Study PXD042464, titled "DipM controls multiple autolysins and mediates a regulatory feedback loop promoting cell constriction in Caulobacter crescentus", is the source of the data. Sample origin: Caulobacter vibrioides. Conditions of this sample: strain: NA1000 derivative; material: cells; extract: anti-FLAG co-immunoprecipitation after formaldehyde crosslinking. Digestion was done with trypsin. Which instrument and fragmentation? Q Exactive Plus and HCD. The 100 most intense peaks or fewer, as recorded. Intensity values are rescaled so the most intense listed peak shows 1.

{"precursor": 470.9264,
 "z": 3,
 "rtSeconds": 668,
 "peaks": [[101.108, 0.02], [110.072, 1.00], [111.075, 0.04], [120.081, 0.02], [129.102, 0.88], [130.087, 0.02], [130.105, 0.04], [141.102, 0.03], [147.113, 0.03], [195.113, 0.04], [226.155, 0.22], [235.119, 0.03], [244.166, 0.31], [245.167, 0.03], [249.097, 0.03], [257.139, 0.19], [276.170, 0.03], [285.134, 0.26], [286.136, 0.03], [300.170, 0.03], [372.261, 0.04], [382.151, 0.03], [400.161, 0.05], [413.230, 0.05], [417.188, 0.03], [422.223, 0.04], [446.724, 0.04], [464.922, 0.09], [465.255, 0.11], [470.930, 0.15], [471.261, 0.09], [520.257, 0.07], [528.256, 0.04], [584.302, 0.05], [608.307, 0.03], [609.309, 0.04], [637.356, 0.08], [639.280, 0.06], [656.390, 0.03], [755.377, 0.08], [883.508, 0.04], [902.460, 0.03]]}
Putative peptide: HFDKVQHFKPK
Probability correct: 0.99
Modifications: none
Calculated monoisotopic mass: 1409.7568 Da
Intensity explained: 87%
Bond coverage: 9 of 10
Taxon: Caulobacter vibrioides
Stretches of unproven order: V5-Q6
Peak identities: y_1 (147.11), y_2 (244.17), y_3 (372.26), y_5 (656.39), y_7 (883.51), y_10++ (637.36), b_2 (285.13), b_3 (400.16), b_4 (528.26), b_6 (755.38), b_7++ (446.72), b_8++ (520.26), b_9++ (584.30), y_1-H2O (129.10), y_1-NH3 (130.09), y_2-H2O (226.16), b_3-H2O (382.15), b_5-H2O (609.31), a_2 (257.14), parent-H2O+++ (464.92), parent-NH3+++ (465.26), internal FK (276.17), internal HFK (413.23), immonium K (101.11), immonium H (110.07), immonium F (120.08), immonium H M+1 (111.08), y_1-H2O M+1 (130.11), y_2 M+1 (245.17), b_2 M+1 (286.14)